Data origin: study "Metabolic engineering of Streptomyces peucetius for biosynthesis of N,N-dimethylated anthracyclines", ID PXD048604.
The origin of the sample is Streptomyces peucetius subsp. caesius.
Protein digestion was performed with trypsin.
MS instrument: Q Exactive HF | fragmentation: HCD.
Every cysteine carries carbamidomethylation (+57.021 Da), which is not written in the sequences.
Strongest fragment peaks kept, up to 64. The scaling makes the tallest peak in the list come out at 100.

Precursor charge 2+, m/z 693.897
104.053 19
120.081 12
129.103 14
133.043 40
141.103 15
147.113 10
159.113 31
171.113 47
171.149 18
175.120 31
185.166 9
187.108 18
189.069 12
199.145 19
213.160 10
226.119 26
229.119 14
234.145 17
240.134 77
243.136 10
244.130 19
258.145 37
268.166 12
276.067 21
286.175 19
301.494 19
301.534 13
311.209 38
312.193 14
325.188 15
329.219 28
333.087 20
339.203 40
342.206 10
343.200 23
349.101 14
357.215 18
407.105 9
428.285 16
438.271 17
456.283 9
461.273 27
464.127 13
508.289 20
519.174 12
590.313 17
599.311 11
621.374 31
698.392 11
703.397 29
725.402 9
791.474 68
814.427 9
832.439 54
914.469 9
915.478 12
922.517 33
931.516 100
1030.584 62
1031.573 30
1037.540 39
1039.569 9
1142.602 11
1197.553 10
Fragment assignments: y1 (147.113) | y2 (234.145) | y4 (461.273) | y5 (590.313) | y6 (703.397) | y7 (832.439) | y8 (931.516) | y9 (1030.584) | b2 (171.113) | b3 (258.145) | b4 (357.215) | b5 (456.283) | y1-H2O (129.103) | y3-H2O (329.219) | y6-H2O++ (343.200) | y7-H2O (814.427) | b3-H2O (240.134) | b4-H2O (339.203) | b5-H2O (438.271) | a5 (428.285) | SV-CO internal (159.113) | VV-CO internal (171.149) | SV internal (187.108) | VV internal (199.145) | GSV-H2O internal (226.119) | VE internal (229.119) | EI internal (243.136) | GSV internal (244.130) | SVV-H2O internal (268.166) | SVV internal (286.175) | VEI internal (342.206)
Putative IDs: {"LGSVVVEIENLSK": "high"}
Modified residues: none | Monoisotopic mass: 1385.7766 Da | Intensity explained: 57% | Bond coverage: 10 of 12 | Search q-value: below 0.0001 | Order taken from the database: L1-G2, N10-L11
Likely co-fragmented peptide: MGCDMVALSFVR, 2+, precursor 693.32. Ions: y1 (175.120) | b2 (189.069) | b3 (349.101) | b4 (464.127) | y4 (508.289) | y5 (621.374) | y7 (791.474) | y8 (922.517) | y9 (1037.540)